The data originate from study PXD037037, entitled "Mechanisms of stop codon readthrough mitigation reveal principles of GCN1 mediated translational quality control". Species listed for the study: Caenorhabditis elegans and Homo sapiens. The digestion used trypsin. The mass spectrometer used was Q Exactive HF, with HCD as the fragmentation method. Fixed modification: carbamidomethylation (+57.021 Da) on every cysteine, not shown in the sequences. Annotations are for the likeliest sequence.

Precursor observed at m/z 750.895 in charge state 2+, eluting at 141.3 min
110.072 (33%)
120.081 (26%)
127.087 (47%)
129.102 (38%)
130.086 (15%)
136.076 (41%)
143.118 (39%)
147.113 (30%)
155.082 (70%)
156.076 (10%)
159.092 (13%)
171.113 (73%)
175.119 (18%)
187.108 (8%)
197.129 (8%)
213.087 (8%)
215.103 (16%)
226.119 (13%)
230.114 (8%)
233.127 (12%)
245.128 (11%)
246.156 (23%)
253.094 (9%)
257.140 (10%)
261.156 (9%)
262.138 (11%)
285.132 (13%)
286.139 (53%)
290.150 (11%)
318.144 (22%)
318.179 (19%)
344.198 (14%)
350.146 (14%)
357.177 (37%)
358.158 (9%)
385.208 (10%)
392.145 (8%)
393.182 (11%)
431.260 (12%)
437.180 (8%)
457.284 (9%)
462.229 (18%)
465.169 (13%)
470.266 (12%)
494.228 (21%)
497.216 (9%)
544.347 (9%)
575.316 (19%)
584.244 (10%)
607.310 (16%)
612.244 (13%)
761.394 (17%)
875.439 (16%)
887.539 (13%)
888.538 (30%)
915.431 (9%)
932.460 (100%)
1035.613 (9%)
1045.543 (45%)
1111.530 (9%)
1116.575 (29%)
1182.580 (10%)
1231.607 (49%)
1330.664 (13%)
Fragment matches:
y1 +R	175.119
y2 +A	246.156
y4 +SE	462.229
y5 +L	575.316
y6 +W	761.394
y7 +N	875.439
y8 +G	932.460
y9 +L	1045.543
y10 +A	1116.575
y11 +D	1231.607
y12 +V	1330.664
b2 +VA	171.113
b4 +VD	385.208
y8-NH3	915.431
a2	143.118
AVD internal	286.139
AVDA internal	357.177
Imm-W	159.092
Proposed sequence: VAVDALGNWLSEAR
ID confidence: 99%
Calculated mass: 1499.7732 Da
Intensity explained: 43%
Cleavages seen: 11 of 13
Neutral mass: 1499.775 Da
Order not shown by the fragments: V1-A2, S11-E12